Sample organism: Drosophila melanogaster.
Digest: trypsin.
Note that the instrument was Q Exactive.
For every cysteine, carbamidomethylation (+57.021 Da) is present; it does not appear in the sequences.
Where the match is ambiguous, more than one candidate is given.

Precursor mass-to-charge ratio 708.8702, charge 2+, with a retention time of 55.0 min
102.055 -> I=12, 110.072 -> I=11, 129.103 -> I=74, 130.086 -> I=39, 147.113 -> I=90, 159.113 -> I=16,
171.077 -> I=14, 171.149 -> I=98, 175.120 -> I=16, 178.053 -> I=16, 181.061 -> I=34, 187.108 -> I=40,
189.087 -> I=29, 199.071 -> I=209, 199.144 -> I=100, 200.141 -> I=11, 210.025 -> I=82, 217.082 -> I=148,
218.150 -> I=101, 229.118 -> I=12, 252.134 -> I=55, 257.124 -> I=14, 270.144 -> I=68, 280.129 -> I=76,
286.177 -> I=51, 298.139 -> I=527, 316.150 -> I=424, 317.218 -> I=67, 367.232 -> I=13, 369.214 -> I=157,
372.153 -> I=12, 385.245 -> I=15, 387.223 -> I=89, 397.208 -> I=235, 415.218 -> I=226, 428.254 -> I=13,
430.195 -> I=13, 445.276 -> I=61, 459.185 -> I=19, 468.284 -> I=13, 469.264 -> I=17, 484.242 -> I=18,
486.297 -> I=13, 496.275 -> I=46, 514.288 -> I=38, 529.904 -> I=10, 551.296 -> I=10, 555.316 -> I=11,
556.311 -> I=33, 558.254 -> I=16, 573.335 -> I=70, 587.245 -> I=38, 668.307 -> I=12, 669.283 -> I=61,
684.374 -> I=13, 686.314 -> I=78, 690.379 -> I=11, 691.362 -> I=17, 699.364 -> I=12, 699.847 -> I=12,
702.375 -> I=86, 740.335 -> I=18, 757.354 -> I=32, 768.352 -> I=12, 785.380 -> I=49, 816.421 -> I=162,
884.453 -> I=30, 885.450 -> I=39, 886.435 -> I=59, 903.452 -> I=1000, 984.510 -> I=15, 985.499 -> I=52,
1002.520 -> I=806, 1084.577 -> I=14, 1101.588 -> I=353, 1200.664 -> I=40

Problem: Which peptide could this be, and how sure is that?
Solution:
- ESVVVSNEQQVAK: almost certain

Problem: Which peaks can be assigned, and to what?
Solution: 102.055 [a1] | 129.103 [y1-18] | 130.086 [y1-17] | 147.113 [y1] | 159.113 [SV-28 internal] | 171.149 [VV-28 internal] | 187.108 [SV internal] | 189.087 [a2] | 199.071 [b2-18] | 199.144 [VV internal] | 200.141 [y2-18] | 217.082 [b2] | 218.150 [y2] | 257.124 [QQ internal] | 286.177 [SVV internal] | 298.139 [b3-18] | 316.150 [b3] | 317.218 [y3] | 372.153 [NEQ internal] | 385.245 [SVVV internal] | 387.223 [a4] | 397.208 [b4-18] | 415.218 [b4] | 428.254 [y4-17] | 430.195 [VSNE internal] | 445.276 [y4] | 459.185 [SNEQ internal] | 496.275 [b5-18] | 514.288 [b5] | 551.296 [y10^2] | 556.311 [y5-17] | 573.335 [y5] | 702.375 [y6] | 816.421 [y7] | 903.452 [y8] | 984.510 [y9-18] | 985.499 [y9-17] | 1002.520 [y9] | 1101.588 [y10] | 1200.664 [y11]